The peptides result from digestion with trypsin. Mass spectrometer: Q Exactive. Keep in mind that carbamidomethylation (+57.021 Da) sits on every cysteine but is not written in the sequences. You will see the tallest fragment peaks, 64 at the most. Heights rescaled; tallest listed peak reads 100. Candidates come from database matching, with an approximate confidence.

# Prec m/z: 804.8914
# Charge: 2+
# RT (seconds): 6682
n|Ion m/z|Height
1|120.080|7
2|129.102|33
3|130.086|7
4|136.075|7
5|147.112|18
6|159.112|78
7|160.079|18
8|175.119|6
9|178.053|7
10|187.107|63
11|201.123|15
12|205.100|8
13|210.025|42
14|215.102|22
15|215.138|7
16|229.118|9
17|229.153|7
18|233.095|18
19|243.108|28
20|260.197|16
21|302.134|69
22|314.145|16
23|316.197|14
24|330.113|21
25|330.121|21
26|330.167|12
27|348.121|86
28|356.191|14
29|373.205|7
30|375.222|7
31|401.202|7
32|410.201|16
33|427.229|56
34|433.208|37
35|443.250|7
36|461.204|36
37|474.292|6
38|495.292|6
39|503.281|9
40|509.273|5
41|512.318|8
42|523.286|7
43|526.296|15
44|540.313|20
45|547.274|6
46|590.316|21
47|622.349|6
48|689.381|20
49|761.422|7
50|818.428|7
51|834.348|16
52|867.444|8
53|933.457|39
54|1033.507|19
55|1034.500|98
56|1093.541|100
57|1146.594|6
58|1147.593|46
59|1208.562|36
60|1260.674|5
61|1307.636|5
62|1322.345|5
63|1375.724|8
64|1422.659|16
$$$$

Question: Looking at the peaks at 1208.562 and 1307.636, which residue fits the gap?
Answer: The gap amounts to 99.074; the matching residue is valine (V) at residue mass 99.068.

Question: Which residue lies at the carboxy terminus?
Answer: It is lysine (K).

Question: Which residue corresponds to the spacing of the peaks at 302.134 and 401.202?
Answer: Gap: 99.068 | Match: valine (V) | Residue mass: 99.068

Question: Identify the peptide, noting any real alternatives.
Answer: SVDVDPETYEVDIK
Match confidence: fairly high, 90%

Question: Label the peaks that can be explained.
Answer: 129.10 [y1-H2O+], 130.09 [y1-NH3+], 136.08 [Y immonium], 147.11 [y1+], 159.11 [a2+], 187.11 [b2+], 260.20 [y2+], 302.13 [b3+], 373.21 [a4+], 375.22 [y3+], 401.20 [b4+], 474.29 [y4+], 547.27 [y9++], 867.44 [y7+], 1093.54 [y9+], 1208.56 [y10+], 1307.64 [y11+], 1422.66 [y12+]